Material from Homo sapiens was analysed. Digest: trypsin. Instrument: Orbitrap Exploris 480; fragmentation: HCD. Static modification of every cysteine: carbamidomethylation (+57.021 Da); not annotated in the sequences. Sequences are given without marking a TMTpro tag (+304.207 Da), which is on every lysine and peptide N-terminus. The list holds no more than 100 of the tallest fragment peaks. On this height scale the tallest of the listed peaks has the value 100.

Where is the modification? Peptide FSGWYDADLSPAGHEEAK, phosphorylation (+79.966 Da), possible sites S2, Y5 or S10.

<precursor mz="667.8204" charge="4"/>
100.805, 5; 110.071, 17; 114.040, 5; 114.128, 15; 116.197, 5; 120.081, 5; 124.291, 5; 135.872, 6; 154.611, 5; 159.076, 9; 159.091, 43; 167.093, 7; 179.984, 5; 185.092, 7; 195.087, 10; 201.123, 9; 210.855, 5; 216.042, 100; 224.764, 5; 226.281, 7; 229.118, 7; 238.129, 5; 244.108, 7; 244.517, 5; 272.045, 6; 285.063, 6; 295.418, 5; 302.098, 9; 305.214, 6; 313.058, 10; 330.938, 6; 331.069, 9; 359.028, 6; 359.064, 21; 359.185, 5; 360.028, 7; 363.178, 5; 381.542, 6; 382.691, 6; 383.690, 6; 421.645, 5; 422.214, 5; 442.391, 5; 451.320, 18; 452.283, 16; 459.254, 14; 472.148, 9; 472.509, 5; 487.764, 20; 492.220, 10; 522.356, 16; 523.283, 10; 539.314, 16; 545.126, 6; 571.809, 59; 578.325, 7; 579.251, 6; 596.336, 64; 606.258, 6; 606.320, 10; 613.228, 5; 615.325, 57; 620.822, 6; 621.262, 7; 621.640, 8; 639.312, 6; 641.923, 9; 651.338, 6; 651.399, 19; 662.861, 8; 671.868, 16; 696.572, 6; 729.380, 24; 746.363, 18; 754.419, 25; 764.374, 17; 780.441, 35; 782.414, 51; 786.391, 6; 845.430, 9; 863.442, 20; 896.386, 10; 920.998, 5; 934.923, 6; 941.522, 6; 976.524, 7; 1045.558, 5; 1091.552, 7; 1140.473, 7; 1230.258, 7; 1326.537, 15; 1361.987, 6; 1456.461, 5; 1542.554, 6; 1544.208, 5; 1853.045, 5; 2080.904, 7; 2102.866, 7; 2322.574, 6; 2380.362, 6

Result: site Y5, FSGWY(+79.97)DADLSPAGHEEAK. Placement on Y5 fits b2 at 539.314, b3 at 596.336 and b4 at 782.414; placement on S2 does not. y9++ at 615.325, y10++ at 671.868 and y11++ at 729.380 will fit Y5 but will not fit S10.

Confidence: 0.99
Peak identities: 110.071 (Imm-H), 120.081 (Imm-F), 159.091 (Imm-W), 167.093 (internal GH-CO), 185.092 (internal SP), 195.087 (internal GH), 201.123 (internal LS), 216.042 (Imm-Y(ph)), 229.118 (internal DL), 244.108 (internal GW), 302.098 (internal DAD), 305.214 (intact tag), 331.069 (internal Y(+79.97)D-CO), 359.064 (internal Y(+79.97)D), 363.178 (internal PAGH), 381.542 (y8+++), 451.320 (y1), 452.283 (b1), 459.254 (y5++), 487.764 (y6++), 492.220 (internal PAGHE), 522.356 (y2), 523.283 (y7++), 539.314 (b2), 545.126 (internal Y(+79.97)DAD), 571.809 (y8++), 578.325 (b3-H2O), 596.336 (b3), 606.320 (y9-H2O++), 615.325 (y9++), 621.262 (internal PAGHEE), 651.399 (y3), 662.861 (y10-H2O++), 671.868 (y10++), 729.380 (y11++), 754.419 (a4), 780.441 (y4), 782.414 (b4), 934.923 (y14-H2O++), 1045.558 (y7), 1140.473 (b6), 1326.537 (b8)